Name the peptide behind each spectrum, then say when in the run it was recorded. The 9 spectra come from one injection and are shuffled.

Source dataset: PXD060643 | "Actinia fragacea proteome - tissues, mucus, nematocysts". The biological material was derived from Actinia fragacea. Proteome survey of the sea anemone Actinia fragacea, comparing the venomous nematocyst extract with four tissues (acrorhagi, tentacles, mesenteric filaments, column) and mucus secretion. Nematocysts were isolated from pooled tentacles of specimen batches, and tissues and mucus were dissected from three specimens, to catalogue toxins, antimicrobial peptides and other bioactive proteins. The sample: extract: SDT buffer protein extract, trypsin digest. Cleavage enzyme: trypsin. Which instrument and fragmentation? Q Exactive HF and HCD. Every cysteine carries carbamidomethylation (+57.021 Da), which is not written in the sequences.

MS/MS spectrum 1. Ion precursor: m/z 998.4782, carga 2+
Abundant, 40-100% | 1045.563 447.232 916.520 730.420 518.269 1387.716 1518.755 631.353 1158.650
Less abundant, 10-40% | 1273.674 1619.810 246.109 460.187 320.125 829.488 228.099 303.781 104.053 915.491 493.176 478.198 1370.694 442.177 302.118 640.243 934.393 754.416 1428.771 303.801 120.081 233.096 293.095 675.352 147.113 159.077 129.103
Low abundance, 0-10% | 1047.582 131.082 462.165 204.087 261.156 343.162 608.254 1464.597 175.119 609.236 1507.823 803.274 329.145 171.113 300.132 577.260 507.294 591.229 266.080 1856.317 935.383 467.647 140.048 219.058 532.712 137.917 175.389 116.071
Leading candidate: SASMTMNDIESVVLAGGGTR 0.99
Annotated peaks:
mz,ion
1045.563,y11
447.232,y5
916.520,y10
730.420,y8
518.269,y6
1387.716,y14
1518.755,y15
631.353,y7
1158.650,y12
1273.674,y13
1619.810,y16
246.109,b3
460.187,b5-H2O
320.125,int SMT
829.488,y9
228.099,b3-H2O
104.053,immonium M
478.198,b5
1370.694,y14-NH3
302.118,int SMT-H2O
233.096,int MT
159.077,b2
131.082,a2
462.165,int TMND
343.162,int NDI
175.119,y1
609.236,b6
591.229,b6-H2O
tR = 71.3 min

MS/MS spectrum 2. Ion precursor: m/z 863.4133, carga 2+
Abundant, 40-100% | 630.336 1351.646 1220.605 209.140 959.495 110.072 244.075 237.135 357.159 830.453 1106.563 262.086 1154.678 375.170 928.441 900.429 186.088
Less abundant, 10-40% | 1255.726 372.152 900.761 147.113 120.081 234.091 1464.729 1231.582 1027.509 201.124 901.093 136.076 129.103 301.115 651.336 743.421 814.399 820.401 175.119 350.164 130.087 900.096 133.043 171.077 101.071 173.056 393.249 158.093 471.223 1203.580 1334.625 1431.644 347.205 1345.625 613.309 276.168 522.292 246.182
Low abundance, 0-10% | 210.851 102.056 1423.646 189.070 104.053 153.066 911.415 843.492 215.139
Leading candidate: CTIMNFESLPWATR 0.99
Annotated peaks:
mz,ion
630.336,y5
1351.646,y11
1220.605,y10
959.495,y8
244.075,b2-H2O
357.159,b3-H2O
830.453,y7
1106.563,y9
262.086,b2
375.170,b3
120.081,immonium F
234.091,a2
1464.729,y12
201.124,int SL
743.421,y6
175.119,y1
133.043,a1
158.093,y1-NH3
1203.580,y10-NH3
1334.625,y11-NH3
347.205,y3
613.309,y5-NH3
276.168,y2
102.056,immonium E
104.053,immonium M
215.139,int TI
Looks chimeric with: NADAVTPTILNQLLDK, charge 2, m/z 863.48; its peaks: y1 147.113, b2 186.088, b3 301.115, b4 372.152, b5 471.223, y7 843.492, y10 1154.678, y11 1255.726
tR = 73.9 min

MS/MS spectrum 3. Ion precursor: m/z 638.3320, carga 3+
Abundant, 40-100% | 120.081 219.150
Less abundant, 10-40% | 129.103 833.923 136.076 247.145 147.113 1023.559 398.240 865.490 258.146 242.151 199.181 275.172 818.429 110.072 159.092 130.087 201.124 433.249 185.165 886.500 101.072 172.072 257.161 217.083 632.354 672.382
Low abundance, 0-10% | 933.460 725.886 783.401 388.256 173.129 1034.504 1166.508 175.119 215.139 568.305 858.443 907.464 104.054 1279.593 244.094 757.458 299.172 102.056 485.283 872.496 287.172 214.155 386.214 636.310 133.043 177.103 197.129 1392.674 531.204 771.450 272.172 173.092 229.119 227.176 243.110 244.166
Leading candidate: VFTDADQIHEAANIIQK 0.99
Annotated peaks:
mz,ion
120.081,immonium F
219.150,a2
129.103,y1-H2O
833.923,y15^2
247.145,b2
147.113,y1
1023.559,y9
258.146,y2-NH3
242.151,int QI
199.181,int II-CO
275.172,y2
110.072,immonium H
130.087,y1-NH3
886.500,y8
101.072,immonium Q
257.161,y2-H2O
217.083,int TD
725.886,y13^2
783.401,y14^2
388.256,y3
907.464,y16^2
244.094,int DQ
757.458,y7
299.172,int ANI
102.056,immonium E
214.155,int QI-CO
227.176,int II
tR = 49.0 min

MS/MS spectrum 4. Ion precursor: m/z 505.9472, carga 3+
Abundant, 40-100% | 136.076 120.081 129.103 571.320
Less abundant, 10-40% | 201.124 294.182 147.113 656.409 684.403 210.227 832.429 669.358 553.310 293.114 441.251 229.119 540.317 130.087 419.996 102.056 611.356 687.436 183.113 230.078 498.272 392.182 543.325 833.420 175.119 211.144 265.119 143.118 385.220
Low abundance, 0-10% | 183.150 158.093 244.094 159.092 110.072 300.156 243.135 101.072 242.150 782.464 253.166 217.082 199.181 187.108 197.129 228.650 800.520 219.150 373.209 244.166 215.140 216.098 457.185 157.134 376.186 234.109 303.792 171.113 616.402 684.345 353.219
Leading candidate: LRDVSIYEVFFK 0.99
Annotated peaks:
mz,ion
136.076,immonium Y
120.081,immonium F
129.103,y1-H2O
571.320,b5
201.124,int SI
294.182,y2
147.113,y1
656.409,a6
684.403,b6
832.429,y6
669.358,y5
553.310,b5-H2O
293.114,int YE
441.251,y3
229.119,int EV
540.317,y4
130.087,y1-NH3
102.056,immonium E
183.113,int SI-H2O
392.182,int YEV
543.325,a5
265.119,int YE-CO
385.220,b3
253.166,b2-NH3
187.108,int VS
376.186,int EVF
tR = 65.0 min

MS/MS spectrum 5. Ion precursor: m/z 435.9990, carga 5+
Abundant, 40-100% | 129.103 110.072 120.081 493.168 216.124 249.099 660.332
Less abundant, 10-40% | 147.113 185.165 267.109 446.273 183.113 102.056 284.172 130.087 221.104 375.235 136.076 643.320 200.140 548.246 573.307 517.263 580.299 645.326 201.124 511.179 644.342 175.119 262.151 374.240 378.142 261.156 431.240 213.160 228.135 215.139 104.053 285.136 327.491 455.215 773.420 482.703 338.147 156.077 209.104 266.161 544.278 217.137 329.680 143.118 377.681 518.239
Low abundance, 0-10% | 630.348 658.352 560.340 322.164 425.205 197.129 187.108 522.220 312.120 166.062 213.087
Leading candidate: EHEDIKDDVDAHEPDFHK 0.99
Annotated peaks:
mz,ion
129.103,y1-H2O
110.072,immonium H
120.081,immonium F
493.168,b4-H2O
216.124,y3^2
249.099,b2-H2O
147.113,y1
267.109,b2
102.056,a1
284.172,y2
130.087,y1-NH3
643.320,y5
548.246,y9^2
511.179,b4
378.142,b3-H2O
431.240,y3
285.136,int FH
327.491,y8^3
455.215,y7^2
482.703,b8-H2O^2
338.147,int AHE
209.104,int AH
266.161,y2-H2O
377.681,y6-H2O^2
518.239,y13^3
322.164,y5^2
213.087,int PD
tR = 24.3 min

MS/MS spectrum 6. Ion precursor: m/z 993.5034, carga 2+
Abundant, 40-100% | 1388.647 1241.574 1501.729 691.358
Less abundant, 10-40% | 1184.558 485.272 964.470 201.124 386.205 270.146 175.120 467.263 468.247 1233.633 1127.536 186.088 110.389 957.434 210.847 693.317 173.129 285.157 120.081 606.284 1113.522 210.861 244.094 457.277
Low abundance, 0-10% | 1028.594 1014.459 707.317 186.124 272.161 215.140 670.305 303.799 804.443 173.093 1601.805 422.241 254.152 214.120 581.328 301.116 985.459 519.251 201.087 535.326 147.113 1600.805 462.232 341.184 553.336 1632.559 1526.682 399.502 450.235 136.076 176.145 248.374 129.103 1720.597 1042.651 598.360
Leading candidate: SLANVLFGGYGTLSSGTGER 0.99
Annotated peaks:
mz,ion
1388.647,y14
1241.574,y13
1501.729,y15
1184.558,y12
485.272,b5
964.470,y10
201.124,b2
386.205,b4
175.120,y1
467.263,b5-H2O
468.247,b5-NH3
1127.536,y11
186.088,int AN
693.317,y7
173.129,a2
285.157,int ANV
120.081,immonium F
606.284,y6
457.277,a5
186.124,int NV-CO
272.161,b3
215.140,int TL
1601.805,y16 isotope
254.152,b3-H2O
214.120,int NV
581.328,b6-NH3
519.251,y5
1600.805,y16
462.232,y4
136.076,immonium Y
598.360,b6
tR = 72.3 min

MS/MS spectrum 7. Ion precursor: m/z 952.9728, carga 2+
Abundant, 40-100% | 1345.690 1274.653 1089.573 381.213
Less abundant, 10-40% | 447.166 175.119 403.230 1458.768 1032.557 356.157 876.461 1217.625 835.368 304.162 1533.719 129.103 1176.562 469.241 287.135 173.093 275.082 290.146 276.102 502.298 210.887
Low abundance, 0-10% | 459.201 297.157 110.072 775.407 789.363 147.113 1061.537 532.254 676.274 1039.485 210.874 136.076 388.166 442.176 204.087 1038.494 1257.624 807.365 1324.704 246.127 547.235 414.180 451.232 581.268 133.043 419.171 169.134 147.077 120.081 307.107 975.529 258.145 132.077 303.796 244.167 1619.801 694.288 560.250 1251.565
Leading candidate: TANCIAGQGGVTCLVLDR 0.99
Annotated peaks:
mz,ion
1345.690,y13
1274.653,y12
1089.573,y10
447.166,b4
175.119,y1
403.230,y3
1458.768,y14
1032.557,y9
876.461,y7
1217.625,y11
287.135,b3
173.093,b2
275.082,int NC
290.146,y2
502.298,y4
459.201,int ANCI
775.407,y6
532.254,a5
388.166,int NCI
1257.624,y12-NH3
133.043,immonium C(cam)
419.171,a4
975.529,y8
258.145,int GVT
560.250,b5
tR = 51.7 min

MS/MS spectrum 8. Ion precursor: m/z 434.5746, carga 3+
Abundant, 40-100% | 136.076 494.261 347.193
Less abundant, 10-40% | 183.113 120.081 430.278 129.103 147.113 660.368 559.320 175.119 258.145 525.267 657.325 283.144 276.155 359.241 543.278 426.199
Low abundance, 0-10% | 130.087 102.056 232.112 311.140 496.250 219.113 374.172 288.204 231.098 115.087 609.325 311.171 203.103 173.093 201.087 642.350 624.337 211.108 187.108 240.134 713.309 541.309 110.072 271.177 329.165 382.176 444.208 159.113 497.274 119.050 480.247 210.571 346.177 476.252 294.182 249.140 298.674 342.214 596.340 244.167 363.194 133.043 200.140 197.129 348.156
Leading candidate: EAKDVVTEAAIR 0.99
Annotated peaks:
mz,ion
430.278,y4
660.368,y6
559.320,y5
175.119,y1
525.267,b5-H2O
359.241,y3
543.278,b5
426.199,b4-H2O
102.056,a1
288.204,y2
311.171,b3-H2O
173.093,a2
201.087,b2
642.350,b6
624.337,b6-H2O
541.309,y5-H2O
271.177,y2-NH3
444.208,b4
342.214,y3-NH3
363.194,b7-H2O^2
tR = 23.9 min

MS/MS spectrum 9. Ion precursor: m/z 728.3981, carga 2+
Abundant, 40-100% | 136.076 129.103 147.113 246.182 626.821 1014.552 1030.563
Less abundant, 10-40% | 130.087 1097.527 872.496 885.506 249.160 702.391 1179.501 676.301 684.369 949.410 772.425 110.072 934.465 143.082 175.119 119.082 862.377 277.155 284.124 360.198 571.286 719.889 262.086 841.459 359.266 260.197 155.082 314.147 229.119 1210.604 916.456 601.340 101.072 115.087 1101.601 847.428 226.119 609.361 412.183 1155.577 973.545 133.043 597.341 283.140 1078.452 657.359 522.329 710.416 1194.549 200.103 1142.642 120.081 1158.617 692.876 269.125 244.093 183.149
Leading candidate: AAGNKEIYSYIVK 0.99
Annotated peaks:
mz,ion
136.076,immonium Y
129.103,y1-H2O
147.113,y1
246.182,y2
1014.552,y8
130.087,y1-NH3
1097.527,b10
885.506,y7
249.160,int IY-CO
684.369,b7
772.425,y6
934.465,b9
143.082,b2
277.155,int IY
571.286,b6
719.889,p-NH3^2
359.266,y3
314.147,b4
1210.604,b11
916.456,b9-H2O
115.087,a2
847.428,b8
609.361,y5
657.359,y11^2
522.329,y4
200.103,b3
1142.642,y9
692.876,y12^2
tR = 34.4 min